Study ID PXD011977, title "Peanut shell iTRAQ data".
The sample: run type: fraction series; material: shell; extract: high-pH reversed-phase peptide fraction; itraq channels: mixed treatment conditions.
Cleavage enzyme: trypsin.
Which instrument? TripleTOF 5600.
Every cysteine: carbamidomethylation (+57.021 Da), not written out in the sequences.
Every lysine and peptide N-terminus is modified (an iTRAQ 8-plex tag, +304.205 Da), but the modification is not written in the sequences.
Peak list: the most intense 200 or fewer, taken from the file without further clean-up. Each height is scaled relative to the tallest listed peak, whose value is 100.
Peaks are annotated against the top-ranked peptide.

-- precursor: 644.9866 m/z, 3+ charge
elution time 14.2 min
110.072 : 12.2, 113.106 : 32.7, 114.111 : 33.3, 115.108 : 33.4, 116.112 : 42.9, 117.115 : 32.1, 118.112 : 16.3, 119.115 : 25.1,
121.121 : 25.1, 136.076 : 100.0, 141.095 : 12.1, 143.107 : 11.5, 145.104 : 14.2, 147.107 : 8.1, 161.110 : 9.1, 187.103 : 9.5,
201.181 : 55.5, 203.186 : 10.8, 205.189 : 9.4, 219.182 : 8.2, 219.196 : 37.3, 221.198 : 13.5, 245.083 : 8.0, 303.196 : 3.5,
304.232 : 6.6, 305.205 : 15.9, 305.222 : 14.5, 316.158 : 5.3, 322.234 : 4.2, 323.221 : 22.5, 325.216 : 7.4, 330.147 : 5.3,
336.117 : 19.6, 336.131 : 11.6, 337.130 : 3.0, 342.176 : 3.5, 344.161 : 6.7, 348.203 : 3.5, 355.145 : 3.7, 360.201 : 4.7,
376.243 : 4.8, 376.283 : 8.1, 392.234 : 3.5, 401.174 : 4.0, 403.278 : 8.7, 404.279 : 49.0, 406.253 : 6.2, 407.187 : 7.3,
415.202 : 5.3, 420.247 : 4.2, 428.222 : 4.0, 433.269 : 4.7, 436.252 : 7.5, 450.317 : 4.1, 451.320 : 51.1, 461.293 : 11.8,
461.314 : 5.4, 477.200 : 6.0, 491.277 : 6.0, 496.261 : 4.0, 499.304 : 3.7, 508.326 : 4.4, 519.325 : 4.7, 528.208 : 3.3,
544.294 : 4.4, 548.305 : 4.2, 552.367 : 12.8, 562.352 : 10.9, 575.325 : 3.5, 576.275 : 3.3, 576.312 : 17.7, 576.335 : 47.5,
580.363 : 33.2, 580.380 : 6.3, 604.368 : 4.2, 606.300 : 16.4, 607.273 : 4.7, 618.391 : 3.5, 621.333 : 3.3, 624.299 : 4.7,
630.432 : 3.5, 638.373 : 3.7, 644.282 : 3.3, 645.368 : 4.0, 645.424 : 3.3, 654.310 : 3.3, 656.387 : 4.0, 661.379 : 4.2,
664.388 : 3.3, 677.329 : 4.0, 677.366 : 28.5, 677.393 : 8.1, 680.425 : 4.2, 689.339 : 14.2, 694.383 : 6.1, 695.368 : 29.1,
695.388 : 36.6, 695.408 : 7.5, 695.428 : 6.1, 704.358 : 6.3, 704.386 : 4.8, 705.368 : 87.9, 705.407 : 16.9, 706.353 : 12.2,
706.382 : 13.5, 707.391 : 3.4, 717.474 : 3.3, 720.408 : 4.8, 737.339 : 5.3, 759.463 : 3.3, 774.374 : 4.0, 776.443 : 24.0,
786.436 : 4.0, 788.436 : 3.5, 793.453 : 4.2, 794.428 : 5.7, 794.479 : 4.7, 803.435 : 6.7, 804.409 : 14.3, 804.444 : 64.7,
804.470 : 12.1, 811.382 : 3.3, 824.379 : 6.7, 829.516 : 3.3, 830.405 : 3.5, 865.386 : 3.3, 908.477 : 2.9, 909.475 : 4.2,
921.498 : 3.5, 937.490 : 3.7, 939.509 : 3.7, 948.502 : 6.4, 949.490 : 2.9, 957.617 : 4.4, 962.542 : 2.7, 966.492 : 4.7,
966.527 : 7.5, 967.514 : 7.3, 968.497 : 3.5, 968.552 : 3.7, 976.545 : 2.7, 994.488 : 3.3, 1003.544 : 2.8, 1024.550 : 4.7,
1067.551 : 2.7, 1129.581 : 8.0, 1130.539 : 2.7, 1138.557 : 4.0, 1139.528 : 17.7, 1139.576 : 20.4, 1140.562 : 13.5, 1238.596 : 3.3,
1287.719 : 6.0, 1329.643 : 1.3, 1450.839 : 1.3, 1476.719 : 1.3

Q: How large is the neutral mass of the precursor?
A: First m/z − 1.00728, then × 3: 1931.938 Da.

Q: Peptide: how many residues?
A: 12 residues long.

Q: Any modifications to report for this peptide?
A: Affirmative: deamidation on N10.

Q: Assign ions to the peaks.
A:
| m/z | ion |
|---|---|
| 113.106 | reporter ion |
| 114.111 | reporter ion |
| 115.108 | reporter ion |
| 116.112 | reporter ion |
| 117.115 | reporter ion |
| 118.112 | reporter ion |
| 119.115 | reporter ion |
| 121.121 | reporter ion |
| 136.076 | immonium Y |
| 245.083 | internal-DE |
| 336.117 | internal-YGD |
| 348.203 | y3^2+ |
| 376.283 | a1 |
| 401.174 | internal-GDEV |
| 404.279 | b1 |
| 451.320 | y1 |
| 461.293 | b2 |
| 562.352 | y2-H2O |
| 576.335 | b3 |
| 580.363 | y2 |
| 606.300 | y8-NH3^2+ |
| 677.366 | y3-H2O |
| 695.388 | y3 |
| 705.368 | b4 |
| 706.382 | b4 isotope |
| 707.391 | b4 2nd isotope |
| 776.443 | y4-H2O |
| 786.436 | b5-H2O |
| 794.479 | y4 |
| 804.444 | b5 |
| 909.475 | y5 |
| 939.509 | a6 |
| 948.502 | y6-H2O |
| 949.490 | b6-H2O |
| 966.492 | y6 |
| 967.514 | b6 |
| 1024.550 | b7 |
| 1129.581 | y7 |
| 1139.528 | b8 |
| 1238.596 | b9 |

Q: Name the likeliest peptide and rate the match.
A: VGDEVYGDVN[Deamidated]EK - 0.98

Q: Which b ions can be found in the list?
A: b1, b2, b3, b4, b5, b6, b7, b8 and b9.